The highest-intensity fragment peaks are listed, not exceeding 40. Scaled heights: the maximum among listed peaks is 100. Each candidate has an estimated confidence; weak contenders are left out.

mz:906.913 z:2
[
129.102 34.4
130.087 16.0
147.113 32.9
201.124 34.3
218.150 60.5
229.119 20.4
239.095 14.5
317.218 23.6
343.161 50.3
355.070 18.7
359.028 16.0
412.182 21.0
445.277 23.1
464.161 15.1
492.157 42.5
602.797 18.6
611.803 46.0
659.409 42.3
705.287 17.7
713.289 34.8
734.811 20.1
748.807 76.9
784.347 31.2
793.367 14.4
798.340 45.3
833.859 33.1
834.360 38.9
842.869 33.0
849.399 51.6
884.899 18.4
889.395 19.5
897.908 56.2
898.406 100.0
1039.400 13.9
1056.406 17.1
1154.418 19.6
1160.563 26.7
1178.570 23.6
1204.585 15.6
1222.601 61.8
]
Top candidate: DLNC(+45.99)VPEIADTLGAVAK, carrying a calcium ion in place of two protons (+37.947 Da) at an undetermined site - 90%
Fragment assignments: 147.113 -> y1; 218.150 -> y2; 317.218 -> y3; 445.277 -> y5; 659.409 -> y7; 1222.601 -> y12; 611.803 -> y12++; 849.399 -> y16++; 229.119 -> b2; 343.161 -> b3; 492.157 -> b4; 1039.400 -> b9; 1154.418 -> b10; 129.102 -> y1-H2O; 130.087 -> y1-NH3; 1204.585 -> y12-H2O; 602.797 -> y12-H2O++; 784.347 -> y15-NH3++; 201.124 -> a2; 464.161 -> a4; 897.908 -> p-H2O++; 898.406 -> p-NH3++

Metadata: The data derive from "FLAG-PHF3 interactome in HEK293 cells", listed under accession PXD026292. Organism of origin: Homo sapiens. Experimental condition: strain: HEK293T; material: cells (anti-FLAG immunoprecipitate); time: 48 h after transfection; extract: glycine eluate, trypsin digest. Proteolytic enzyme: trypsin. Spectra were recorded on Q Exactive using HCD fragmentation.